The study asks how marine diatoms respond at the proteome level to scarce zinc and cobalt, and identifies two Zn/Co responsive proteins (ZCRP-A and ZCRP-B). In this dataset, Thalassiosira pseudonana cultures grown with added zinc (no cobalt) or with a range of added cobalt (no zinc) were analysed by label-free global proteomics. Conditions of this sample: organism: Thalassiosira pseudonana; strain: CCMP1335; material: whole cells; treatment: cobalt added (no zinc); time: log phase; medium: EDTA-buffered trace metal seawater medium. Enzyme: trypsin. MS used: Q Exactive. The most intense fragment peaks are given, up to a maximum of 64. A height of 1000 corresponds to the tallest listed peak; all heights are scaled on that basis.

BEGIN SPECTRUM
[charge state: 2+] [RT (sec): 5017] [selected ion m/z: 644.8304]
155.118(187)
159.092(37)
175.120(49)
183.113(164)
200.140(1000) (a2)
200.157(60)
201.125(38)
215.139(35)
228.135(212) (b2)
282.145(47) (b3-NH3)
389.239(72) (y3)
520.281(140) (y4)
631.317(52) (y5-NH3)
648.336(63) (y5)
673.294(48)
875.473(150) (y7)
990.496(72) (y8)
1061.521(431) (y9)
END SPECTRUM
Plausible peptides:
  NIADNLQMLEK [very strong]
Mods: none | Calculated mass: 1287.6493 Da | Precursor mass error: -2.4 ppm | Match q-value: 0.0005 | From protein: Dihydroorotate dehydrogenase (fumarate) (THAPSDRAFT_262575, B8C398) | Neutral mass: 1287.646 Da | Order not fixed by the main ion series: N1-I2, N5-L6, L9-K11